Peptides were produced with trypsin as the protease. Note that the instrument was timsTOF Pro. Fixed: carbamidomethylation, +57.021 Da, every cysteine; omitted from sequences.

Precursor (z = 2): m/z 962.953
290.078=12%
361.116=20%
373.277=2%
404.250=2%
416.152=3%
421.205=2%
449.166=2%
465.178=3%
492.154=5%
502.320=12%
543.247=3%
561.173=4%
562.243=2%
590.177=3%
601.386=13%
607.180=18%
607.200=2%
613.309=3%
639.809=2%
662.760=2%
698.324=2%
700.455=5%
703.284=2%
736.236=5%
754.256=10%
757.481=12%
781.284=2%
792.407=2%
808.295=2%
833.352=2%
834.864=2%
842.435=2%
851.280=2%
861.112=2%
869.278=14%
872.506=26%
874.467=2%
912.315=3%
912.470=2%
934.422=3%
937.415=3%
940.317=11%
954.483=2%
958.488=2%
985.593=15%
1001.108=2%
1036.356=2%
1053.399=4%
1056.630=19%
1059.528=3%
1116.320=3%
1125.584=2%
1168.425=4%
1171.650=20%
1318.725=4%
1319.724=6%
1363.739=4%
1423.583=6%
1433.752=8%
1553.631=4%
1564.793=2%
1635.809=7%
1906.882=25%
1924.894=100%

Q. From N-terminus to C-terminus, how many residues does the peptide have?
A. Number of residues: 17.

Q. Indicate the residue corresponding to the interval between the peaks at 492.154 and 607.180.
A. The difference is 115.026, which corresponds to aspartate (D), residue mass 115.027.

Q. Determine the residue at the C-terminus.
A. Lysine, symbol K.

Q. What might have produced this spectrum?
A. CEAMDFDALDGVVELIK (secure)

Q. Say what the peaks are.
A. 373.277 y3, 502.320 y4, 601.386 y5, 700.455 y6, 757.481 y7, 872.506 y8, 985.593 y9, 1056.630 y10, 1171.650 y11, 1318.725 y12, 1433.752 y13, 1564.793 y14, 1635.809 y15, 290.078 b2, 361.116 b3, 492.154 b4, 607.180 b5, 754.256 b6, 869.278 b7, 940.317 b8, 1053.399 b9, 1168.425 b10, 1423.583 b13, 736.236 b6-H2O, 851.280 b7-H2O, 912.315 a8, 1924.894 precursor, 449.166 internal DFDA, 465.178 internal AMDF, 1319.724 y12 iso1

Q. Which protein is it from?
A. Ig-like domain-containing protein (A0A8C1R8Q8, Cyprinus carpio), residues 320 to 336; number of other genes with the same peptide: 2.

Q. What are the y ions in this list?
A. y3, y4, y5, y6, y7, y8, y9, y10, y11, y12, y13, y14 and y15.

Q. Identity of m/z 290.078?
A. At m/z 290.078: b2, corresponding to the first 2 residues (CE), charge 1+.